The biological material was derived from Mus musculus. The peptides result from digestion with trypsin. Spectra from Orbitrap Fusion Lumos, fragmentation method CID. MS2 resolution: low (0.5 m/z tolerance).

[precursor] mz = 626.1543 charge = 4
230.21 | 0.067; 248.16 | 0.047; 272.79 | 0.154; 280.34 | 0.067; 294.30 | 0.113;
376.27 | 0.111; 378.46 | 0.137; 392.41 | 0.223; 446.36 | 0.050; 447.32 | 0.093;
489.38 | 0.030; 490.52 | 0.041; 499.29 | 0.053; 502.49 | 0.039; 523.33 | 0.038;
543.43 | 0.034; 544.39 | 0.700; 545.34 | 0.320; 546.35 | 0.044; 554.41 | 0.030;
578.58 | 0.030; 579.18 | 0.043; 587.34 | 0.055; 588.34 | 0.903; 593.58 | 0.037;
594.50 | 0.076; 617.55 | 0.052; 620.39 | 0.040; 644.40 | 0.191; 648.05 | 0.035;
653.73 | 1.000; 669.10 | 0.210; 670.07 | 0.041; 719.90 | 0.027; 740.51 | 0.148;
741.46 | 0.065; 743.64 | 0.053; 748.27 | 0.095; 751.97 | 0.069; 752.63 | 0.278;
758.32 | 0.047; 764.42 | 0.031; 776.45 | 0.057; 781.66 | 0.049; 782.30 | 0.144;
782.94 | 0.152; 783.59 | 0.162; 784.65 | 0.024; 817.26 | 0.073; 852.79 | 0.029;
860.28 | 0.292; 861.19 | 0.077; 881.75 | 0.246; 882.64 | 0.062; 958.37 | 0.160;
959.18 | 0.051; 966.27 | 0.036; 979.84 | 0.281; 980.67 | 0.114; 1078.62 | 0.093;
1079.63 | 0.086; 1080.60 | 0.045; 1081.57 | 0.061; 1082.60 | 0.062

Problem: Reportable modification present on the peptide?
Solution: Yes, it is modified: a TMT 6/10/11-plex tag on the N-terminus, a TMT 6/10/11-plex tag on K1, a TMT 6/10/11-plex tag on K6 and a TMT 6/10/11-plex tag on K15.

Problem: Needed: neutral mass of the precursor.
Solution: Neutral mass = 4 × (m/z − 1.00728) = 2500.588 Da.

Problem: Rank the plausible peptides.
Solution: [TMT6plex]-K[TMT6plex]PVPVK[TMT6plex]PAQEPVPAK[TMT6plex]
How sure: 0.99

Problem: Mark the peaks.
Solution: 272.79 y3++; 294.30 b1++; 376.27 y1; 392.41 b3++; 447.32 y2; 499.29 y7++; 544.39 y3; 545.34 y3 isotope; 588.34 b10+++; 653.73 b12+++; 669.10 b6++; 740.51 y5; 741.46 y5 isotope; 783.59 b3; 784.65 b3 isotope; 817.26 b9++; 860.28 y12++; 881.75 b10++; 958.37 y14++; 979.84 b12++ or b5

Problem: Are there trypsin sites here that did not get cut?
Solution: Count: 0.

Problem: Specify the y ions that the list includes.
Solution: y1, y2, y3, y5, y7, y12 and y14.